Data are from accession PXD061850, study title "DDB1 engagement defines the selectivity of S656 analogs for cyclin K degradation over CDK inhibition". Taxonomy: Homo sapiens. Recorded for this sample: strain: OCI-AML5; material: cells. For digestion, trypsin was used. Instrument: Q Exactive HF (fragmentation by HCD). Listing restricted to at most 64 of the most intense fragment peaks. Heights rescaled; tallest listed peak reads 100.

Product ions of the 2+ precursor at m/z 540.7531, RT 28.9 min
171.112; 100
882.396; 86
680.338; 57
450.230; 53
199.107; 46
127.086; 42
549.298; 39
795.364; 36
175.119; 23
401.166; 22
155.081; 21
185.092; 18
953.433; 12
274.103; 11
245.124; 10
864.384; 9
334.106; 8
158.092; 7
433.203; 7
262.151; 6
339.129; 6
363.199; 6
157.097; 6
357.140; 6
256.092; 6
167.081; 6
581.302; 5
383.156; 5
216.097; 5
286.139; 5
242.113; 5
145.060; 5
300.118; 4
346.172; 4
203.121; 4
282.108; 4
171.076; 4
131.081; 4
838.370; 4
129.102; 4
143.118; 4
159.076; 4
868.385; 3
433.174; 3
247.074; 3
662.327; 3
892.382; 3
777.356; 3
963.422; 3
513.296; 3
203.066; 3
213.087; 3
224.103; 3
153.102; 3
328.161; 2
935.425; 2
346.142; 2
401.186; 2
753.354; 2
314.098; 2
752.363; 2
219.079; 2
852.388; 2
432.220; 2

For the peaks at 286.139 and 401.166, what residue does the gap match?
The observed gap, 115.027, agrees with the residue mass of aspartate (D), 115.027.

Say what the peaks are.
y1 = 175.12, y2 = 262.15, y3 = 363.20, y4 = 450.23, y5 = 549.30, y6 = 680.34, y7 = 795.36, y8 = 882.40, y9 = 953.43, b2 = 199.11, b3 = 286.14, b4 = 401.17, y1-17 = 158.09, y2-17 = 245.12, y3-17 = 346.17, y4-18 = 432.22, y4-17 = 433.20, y6-18 = 662.33, y7-18 = 777.36, y8-18 = 864.38, y9-18 = 935.43, b4-18 = 383.16, a2 = 171.11, internal AS-28 = 131.08, internal AS = 159.08, internal SD = 203.07, internal DM-28 = 219.08, internal DM = 247.07, internal ASD-18 = 256.09, internal ASD = 274.10, internal SDM = 334.11, internal DMV = 346.14, internal SDMV = 433.17

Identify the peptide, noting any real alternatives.
1. [Delta:H(2)C(2)]-TASDMVSTSR - probable, 85%

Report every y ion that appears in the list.
y1, y2, y3, y4, y5, y6, y7, y8 and y9.

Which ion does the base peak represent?
The signal at m/z 171.112 corresponds to a2, namely the first 2 residues (TA), charge 1+, minus CO.

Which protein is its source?
26S proteasome non-ATPase regulatory subunit 12 (PSMD12, O00232), residues 56 to 65.